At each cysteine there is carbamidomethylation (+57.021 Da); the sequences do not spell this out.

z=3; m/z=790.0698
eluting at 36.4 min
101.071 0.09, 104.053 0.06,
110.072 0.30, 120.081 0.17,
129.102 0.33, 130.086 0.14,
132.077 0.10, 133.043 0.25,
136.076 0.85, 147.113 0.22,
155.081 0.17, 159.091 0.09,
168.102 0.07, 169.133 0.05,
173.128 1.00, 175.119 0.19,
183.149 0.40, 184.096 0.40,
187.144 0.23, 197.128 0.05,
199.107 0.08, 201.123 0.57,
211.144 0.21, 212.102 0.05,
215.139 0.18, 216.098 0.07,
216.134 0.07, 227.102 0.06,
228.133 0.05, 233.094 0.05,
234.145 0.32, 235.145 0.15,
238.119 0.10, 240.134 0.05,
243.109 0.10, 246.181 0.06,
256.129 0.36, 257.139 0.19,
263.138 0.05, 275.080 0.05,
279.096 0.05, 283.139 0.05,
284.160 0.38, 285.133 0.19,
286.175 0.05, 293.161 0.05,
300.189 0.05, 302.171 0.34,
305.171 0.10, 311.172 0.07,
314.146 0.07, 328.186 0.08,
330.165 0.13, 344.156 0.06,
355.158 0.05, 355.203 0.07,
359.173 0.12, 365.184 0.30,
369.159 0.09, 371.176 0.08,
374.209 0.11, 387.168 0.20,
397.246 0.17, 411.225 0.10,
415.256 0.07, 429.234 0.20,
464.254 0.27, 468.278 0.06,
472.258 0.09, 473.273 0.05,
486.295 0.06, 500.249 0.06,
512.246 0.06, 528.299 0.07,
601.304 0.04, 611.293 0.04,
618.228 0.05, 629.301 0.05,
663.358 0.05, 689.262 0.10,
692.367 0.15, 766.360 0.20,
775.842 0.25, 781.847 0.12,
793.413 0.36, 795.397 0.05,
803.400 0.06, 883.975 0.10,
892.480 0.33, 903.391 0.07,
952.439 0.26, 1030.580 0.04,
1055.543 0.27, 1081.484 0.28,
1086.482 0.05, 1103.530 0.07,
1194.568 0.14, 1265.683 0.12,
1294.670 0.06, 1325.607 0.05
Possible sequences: {"SITIANQTNCPLYVTK[Succinyl]VMSK": "99%"}
Modifications: succinylation on K16
Formula: C102H170N26O34S2
Theoretical neutral mass: 2367.1814 Da
Precursor mass error: +2.6 ppm
Share of listed intensity explained: 61%
Backbone bonds with an ion: 13 of 19
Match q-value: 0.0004
Protein: Dihydropyrimidinase-related protein 2 (Dpysl2, O08553)
Taxon: Mus musculus
Neutral mass: 2367.188 Da
Residues the ladder does not order: S1-I2, N6-C10, P11-L12
Ion assignments:
101.071 immonium Q
104.053 immonium M
129.102 y_1-H2O
130.086 y_1-NH3
133.043 immonium C(cam)
136.076 immonium Y
147.113 y_1
173.128 a_2
183.149 int PL-CO
187.144 int IT-CO
197.128 int IT-H2O
201.123 b_2
211.144 int PL
215.139 int IT
216.098 int TN
216.134 y_2-H2O
234.145 y_2
235.145 int YV-CO
243.109 int NQ
263.138 int YV
275.080 int NC
284.160 b_3-H2O
286.175 int TIA
300.189 int K[Succinyl]V-CO
302.171 b_3
314.146 int ANQ
328.186 int K[Succinyl]V
330.165 int TK[Succinyl]
344.156 int NQT
365.184 y_3
371.176 int CPL
374.209 int PLY
397.246 b_4-H2O
411.225 int VTK[Succinyl]-H2O
415.256 b_4
429.234 int VTK[Succinyl]
464.254 y_4
468.278 b_5-H2O
473.273 int PLYV
486.295 b_5
528.299 int VTK[Succinyl]V
692.367 y_5
793.413 y_6
892.480 y_7
1055.543 y_8
1086.482 b_10-NH3
1265.683 y_10

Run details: Taxon: Mus musculus. Sample conditions: strain: C57BL/6; material: brain tissue; treatment: sham (saline injection); time: 3 days after surgery; extract: succinyllysine-enriched peptides. Proteolysis: trypsin. Instrument: Q Exactive HF (fragmentation by HCD).